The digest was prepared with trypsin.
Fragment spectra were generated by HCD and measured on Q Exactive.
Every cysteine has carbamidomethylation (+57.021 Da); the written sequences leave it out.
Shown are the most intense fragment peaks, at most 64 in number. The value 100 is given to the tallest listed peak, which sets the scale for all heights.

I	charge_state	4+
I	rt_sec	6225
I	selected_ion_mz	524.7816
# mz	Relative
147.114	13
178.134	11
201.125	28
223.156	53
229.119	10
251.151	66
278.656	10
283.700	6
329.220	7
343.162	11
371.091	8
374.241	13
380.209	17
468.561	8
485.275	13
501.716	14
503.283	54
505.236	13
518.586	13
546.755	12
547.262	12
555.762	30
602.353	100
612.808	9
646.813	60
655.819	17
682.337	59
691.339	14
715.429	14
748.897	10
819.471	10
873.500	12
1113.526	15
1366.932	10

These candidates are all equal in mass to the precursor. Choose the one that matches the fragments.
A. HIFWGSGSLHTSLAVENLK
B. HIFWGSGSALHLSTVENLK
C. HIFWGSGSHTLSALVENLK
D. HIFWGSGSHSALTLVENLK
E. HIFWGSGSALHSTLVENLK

C, HIFWGSGSHTLSALVENLK. b and y ions matched to peaks: 7 for A, 5 for B, 11 for C, 8 for D and 7 for E.

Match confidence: 0.99
Peaks accounted for: y1 = 147.114, LS internal = 201.125, a2 = 223.156, VE internal = 229.119, b2 = 251.151, VEN internal = 343.162, y3 = 374.241, b3-H2O = 380.209, y4-H2O = 485.275, y4 = 503.283, b9++ = 505.236, b10-H2O++ = 546.755, b10-H2O++ M+1 = 547.262, b10++ = 555.762, y5 = 602.353, b12-H2O++ = 646.813, b12++ = 655.819, b13-H2O++ = 682.337, b13++ = 691.339, y6 = 715.429, y8 = 873.500